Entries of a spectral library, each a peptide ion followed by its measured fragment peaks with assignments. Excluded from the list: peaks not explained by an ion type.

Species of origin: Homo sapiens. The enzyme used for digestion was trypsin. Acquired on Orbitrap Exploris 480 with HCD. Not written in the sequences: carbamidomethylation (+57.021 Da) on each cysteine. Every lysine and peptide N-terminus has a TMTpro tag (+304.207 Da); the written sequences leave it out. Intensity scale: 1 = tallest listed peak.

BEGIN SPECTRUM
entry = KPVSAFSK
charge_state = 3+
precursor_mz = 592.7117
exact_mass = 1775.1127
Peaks
120.081: 0.11 "Imm-F"
305.214: 0.53 "cleaved tag"
369.262: 0.50 "b1²⁺"
451.320: 0.34 "y1"
467.322: 0.19 "b3²⁺"
510.838: 0.23 "b4²⁺"
538.352: 0.46 "y2"
546.357: 0.18 "b5²⁺"
685.420: 0.38 "y3"
709.521: 0.13 "a1"
737.516: 0.30 "b1"
756.457: 0.27 "y4"
843.489: 0.43 "y5"
1039.610: 1.00 "y7"
END SPECTRUM
Certainty: 0.99